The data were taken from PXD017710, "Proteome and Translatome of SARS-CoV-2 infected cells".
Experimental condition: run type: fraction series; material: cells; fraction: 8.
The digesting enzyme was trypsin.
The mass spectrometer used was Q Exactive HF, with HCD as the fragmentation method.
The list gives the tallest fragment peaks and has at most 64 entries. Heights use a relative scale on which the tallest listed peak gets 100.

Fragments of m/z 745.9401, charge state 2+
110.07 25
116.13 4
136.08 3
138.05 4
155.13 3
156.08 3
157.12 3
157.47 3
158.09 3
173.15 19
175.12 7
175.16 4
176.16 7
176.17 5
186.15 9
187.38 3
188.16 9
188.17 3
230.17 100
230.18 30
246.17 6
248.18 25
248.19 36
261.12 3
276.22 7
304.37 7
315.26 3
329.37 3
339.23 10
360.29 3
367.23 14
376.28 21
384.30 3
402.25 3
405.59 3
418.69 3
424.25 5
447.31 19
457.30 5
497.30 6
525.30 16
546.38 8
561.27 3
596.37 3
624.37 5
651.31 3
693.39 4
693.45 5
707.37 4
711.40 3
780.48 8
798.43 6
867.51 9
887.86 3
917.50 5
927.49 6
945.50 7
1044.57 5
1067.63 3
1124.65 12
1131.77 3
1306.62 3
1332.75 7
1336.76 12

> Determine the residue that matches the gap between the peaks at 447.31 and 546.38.
The gap comes to 99.07. The residue that fits is valine (V), residue mass 99.07.

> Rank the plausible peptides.
(+229.16)-HGTVSSFVAK(+229.16) [0.99]

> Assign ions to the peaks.
mz,ion
376.28,y1
447.31,y2
546.38,y3
693.45,y4
780.48,y5
867.51,y6
1067.63,y8
1124.65,y9
367.23,b1
424.25,b2
525.30,b3
624.37,b4
711.40,b5
798.43,b6
945.50,b7
1044.57,b8
693.39,b5-H2O
927.49,b7-H2O
339.23,a1
497.30,a3
596.37,a4
917.50,a7
110.07,immonium H
230.17,intact tag

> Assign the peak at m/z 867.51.
The identity of the m/z 867.51 peak is y6: the last 6 residues (SSFVAK), charge 1+.

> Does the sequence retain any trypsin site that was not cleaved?
Zero.